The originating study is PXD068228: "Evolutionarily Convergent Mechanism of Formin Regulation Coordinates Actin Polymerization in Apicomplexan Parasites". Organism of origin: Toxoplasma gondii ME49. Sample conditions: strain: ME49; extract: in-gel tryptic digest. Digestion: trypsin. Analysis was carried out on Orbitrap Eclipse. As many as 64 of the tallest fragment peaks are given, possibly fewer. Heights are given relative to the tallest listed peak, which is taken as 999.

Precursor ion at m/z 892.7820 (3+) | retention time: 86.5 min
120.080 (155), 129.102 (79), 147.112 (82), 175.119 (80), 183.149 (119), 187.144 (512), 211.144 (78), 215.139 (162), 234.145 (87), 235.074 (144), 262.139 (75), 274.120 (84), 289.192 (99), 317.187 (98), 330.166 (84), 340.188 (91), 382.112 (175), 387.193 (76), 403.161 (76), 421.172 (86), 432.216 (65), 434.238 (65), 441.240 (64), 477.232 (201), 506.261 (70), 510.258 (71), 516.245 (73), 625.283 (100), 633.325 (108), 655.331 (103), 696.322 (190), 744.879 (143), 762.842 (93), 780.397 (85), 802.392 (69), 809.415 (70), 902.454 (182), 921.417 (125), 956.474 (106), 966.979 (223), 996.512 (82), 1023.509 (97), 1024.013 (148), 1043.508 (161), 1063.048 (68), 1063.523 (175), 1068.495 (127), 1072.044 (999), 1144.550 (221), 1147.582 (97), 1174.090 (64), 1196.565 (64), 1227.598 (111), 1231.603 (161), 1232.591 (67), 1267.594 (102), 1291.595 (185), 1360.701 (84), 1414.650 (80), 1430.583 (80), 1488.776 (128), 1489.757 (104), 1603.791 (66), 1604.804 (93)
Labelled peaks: 147.112 -> y1 +K | 234.145 -> y2 +S | 477.232 -> y5 +GGE | 633.325 -> y7 +GV | 780.397 -> y8 +F | 1147.582 -> y12 | 1360.701 -> y14 +GR | 1488.776 -> y15 +Q | 744.879 -> y15^2+ | 1603.791 -> y16 +D | 802.392 -> y16^2+ | 902.454 -> y18^2+ +TV | 966.979 -> y19^2+ +E | 1023.509 -> y20^2+ +L | 1072.044 -> y21^2+ +P | 1174.090 -> y23^2+ +GF | 1231.603 -> y24^2+ +D | 215.139 -> b2 +TL | 330.166 -> b3 +D | 387.193 -> b4 +G | 129.102 -> y1-H2O | 1063.048 -> y21-H2O^2+ | 1063.523 -> y21-NH3^2+ | 516.245 -> b5-H2O | 956.474 -> b9-H2O | 187.144 -> a2 | 183.149 -> internal PL-CO | 211.144 -> internal PL | 340.188 -> internal PLE | 655.331 -> internal PLETVD | 120.080 -> F immonium | 1024.013 -> y20^2+ 13C | 1604.804 -> y16 13C
Putative peptide: TLDGFPLETVDQGRPNGVFGVGGESK
Reliability: confident, 99%
Alternative assignments: none close
Mods: none
Elemental formula: C117H182N32O40
Mass error: +1.9 ppm
Matched intensity: 61%
Bonds covered: 16 of 25
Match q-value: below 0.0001
Protein match: RNA recognition motif-containing protein (TGME49_304760, S8GDK9)
Residues: 782-807
Protein's organism: Toxoplasma gondii
Precursor neutral mass: 2675.324 Da